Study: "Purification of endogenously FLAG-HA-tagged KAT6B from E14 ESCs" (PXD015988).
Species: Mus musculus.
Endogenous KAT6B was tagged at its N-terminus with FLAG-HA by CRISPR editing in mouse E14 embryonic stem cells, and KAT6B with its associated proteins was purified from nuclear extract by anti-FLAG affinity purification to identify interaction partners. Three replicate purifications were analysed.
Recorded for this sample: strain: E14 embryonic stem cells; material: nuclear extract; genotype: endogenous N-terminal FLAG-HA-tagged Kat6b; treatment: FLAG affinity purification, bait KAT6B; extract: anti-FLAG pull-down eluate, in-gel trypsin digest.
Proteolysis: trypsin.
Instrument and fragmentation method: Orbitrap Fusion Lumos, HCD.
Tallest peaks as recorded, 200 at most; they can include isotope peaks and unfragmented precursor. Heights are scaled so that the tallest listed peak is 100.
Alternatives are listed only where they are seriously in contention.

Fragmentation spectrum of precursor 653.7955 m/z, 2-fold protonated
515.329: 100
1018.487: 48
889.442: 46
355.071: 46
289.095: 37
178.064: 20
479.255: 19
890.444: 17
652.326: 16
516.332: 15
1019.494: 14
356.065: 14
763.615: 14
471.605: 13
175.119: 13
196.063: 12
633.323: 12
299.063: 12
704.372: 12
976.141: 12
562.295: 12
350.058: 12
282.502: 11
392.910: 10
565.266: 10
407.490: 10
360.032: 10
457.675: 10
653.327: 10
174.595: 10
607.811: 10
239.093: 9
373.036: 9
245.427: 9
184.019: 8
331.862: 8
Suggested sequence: C[Carbamidomethyl]QEGGAAAASTQR (99%)
Calculated mass: 1305.5732 Da; Precursor error: +2.5 ppm; Backbone bonds with an ion: 6 of 12; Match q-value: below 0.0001; Protein match: LINE-1 type transposase domain-containing protein 1 (L1td1, Q587J6); Position in protein: 450-462; Taxon: Mus musculus; Precursor neutral mass: 1305.576 Da; Order not fixed by the main ion series: C1-Q2, G4-A6, A9-Q12
Assigned peaks: 1018.487 is y11; 889.442 is y10; 289.095 is b2; 890.444 is y10 iso1; 1019.494 is y11 iso1; 175.119 is y1; 633.323 is y6; 704.372 is y7; 562.295 is y5; 565.266 is y12-NH3 2+